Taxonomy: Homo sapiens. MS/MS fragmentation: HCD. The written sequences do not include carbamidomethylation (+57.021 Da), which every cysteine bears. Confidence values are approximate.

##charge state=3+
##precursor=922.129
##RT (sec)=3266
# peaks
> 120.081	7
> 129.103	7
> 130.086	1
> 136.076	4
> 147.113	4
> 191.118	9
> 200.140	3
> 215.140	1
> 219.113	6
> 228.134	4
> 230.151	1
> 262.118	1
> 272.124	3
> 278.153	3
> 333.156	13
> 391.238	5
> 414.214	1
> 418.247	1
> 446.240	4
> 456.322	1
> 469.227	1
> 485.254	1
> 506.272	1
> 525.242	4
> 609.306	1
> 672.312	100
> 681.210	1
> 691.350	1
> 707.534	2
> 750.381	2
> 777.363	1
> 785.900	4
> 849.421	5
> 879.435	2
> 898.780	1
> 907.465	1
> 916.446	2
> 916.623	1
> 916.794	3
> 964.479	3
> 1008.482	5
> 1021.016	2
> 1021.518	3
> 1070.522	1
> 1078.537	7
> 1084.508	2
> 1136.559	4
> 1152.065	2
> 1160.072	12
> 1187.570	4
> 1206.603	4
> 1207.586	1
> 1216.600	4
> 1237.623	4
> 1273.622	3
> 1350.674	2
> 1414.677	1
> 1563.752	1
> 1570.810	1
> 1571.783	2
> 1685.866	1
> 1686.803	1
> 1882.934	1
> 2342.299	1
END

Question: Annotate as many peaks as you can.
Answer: y1 +K at 147.113, y2 +M at 278.153, y3 +I at 391.238, y4 +D at 506.272, y6 +ML at 750.381, y7 +E at 879.435, y8 +E at 1008.482, y9 +K at 1136.559, y10 +T at 1237.623, y13 +GYI at 1570.810, y13++ at 785.900, y15++ +KD at 907.465, y16++ +N at 964.479, y17++ +I at 1021.016, y18++ +D at 1078.537, y19++ +Y at 1160.072, y20++ +L at 1216.600, y21++ +N at 1273.622, y21+++ at 849.421, b2 +AF at 219.113, b3 +N at 333.156, b4 +L at 446.240, b5 +Y at 609.306, b12 at 1414.677, b20++ at 1187.570, y1-H2O at 129.103, y1-NH3 at 130.086, y20-H2O++ at 1207.586, a2 at 191.118, a4 at 418.247, precursor-NH3+++ at 916.446, internal NL-CO at 200.140, internal IT at 215.140, internal NL at 228.134, internal TK at 230.151, internal FN at 262.118, F immonium at 120.081, Y immonium at 136.076, y17++ iso1 at 1021.518

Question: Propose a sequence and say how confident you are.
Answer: AFNLYDINKDGYITKEEMLDIMK (prob. 99%)